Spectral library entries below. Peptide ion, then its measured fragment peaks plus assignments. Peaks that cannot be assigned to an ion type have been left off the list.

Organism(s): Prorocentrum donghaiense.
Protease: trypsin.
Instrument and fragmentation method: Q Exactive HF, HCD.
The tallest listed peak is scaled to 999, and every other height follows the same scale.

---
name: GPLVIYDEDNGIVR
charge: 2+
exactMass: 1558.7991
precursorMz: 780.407
MZ: [102.055, 127.086, 136.075, 155.081, 175.119, 183.149, 185.165, 211.143, 213.159, 240.170, 245.075, 250.154, 268.165, 274.187, 310.212, 339.238, 367.233, 444.293, 452.321, 480.317, 541.308, 558.333, 673.360, 802.402, 917.430, 1080.492, 1176.557, 1193.576, 1292.646, 1405.729]
rel: [15, 329, 80, 818, 187, 124, 226, 127, 120, 249, 16, 63, 999, 65, 50, 496, 347, 19, 144, 86, 16, 298, 97, 240, 308, 793, 17, 815, 235, 53]
annotation: ["E immonium", "a2", "Y immonium", "b2", "y1", "int(PL-CO)", "int(LV-CO)", "int(PL)", "int(LV)", "a3", "int(DE)", "b3-H2O", "b3", "y2", "int(PLV)", "a4", "b4", "y4", "a5", "b5", "y5-NH3", "y5", "y6", "y7", "y8", "y9", "y10-NH3", "y10", "y11", "y12"]
Probability correct: 0.99

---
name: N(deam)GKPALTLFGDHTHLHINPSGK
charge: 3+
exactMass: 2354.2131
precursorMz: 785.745
MZ: [110.071, 120.081, 129.102, 130.087, 141.102, 147.112, 169.097, 186.123, 204.134, 212.103, 228.134, 282.180, 283.139, 291.165, 301.150, 352.197, 370.208, 383.229, 388.217, 398.201, 469.243, 485.234, 496.311, 502.261, 582.324, 615.344, 620.831, 752.403, 780.391, 865.489, 887.456, 943.997, 1002.543, 1019.034, 1019.537, 1028.039, 1103.589, 1240.649, 1412.711, 1559.764, 1560.776]
rel: [79, 31, 999, 21, 72, 49, 169, 124, 87, 28, 15, 87, 312, 33, 68, 15, 28, 44, 238, 23, 15, 21, 26, 120, 22, 47, 17, 73, 19, 33, 26, 23, 37, 21, 36, 102, 24, 34, 33, 20, 21]
annotation: ["H immonium", "F immonium", "y1-H2O", "y1-NH3", "int(PA-CO)", "y1", "int(PA)", "y2-H2O", "y2", "int(NP)", "int(IN)", "int(PAL)", "b3-H2O", "y3", "b3", "int(THL)", "y4-H2O", "int(PALT)", "y4", "b4", "b5", "y5-NH3", "int(PALTL)", "y5", "b6", "y6", "y11++", "y7", "y14++", "y8", "y16++", "y17++", "y9", "y19-H2O++", "y19-NH3++", "y19++", "y10", "y11", "y13", "y14", "y14 M+1"]
Probability correct: 0.95

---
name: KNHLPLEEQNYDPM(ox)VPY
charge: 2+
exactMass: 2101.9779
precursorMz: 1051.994
MZ: [101.072, 110.071, 136.076, 169.134, 182.081, 197.129, 243.145, 245.095, 251.149, 252.110, 258.108, 279.098, 279.133, 340.188, 344.163, 360.121, 365.192, 378.200, 380.205, 465.293, 475.278, 476.263, 493.287, 622.291, 703.427, 711.334, 741.362, 832.471, 961.504, 1089.577, 1203.604, 1366.675, 1464.678, 1481.703]
rel: [30, 58, 79, 19, 33, 46, 36, 629, 62, 29, 30, 20, 999, 50, 445, 74, 68, 108, 42, 29, 48, 71, 257, 123, 38, 33, 35, 49, 35, 32, 30, 49, 71, 254]
annotation: ["Q immonium", "H immonium", "Y immonium", "int(VP-CO)", "y1", "int(VP)", "b2", "int(PM(ox))", "int(HL)", "int(NH)", "int(EQ)", "int(YD)", "y2", "int(PLE)", "int(PM(ox)V)", "int(DPM(ox))", "int(NHL)", "y3", "b3", "a4", "b4-H2O", "b4-NH3", "b4", "y5", "b6", "int(PLEEQN)", "b12++", "b7", "b8", "b9", "b10", "b11", "b12-NH3", "b12"]
Probability correct: 0.95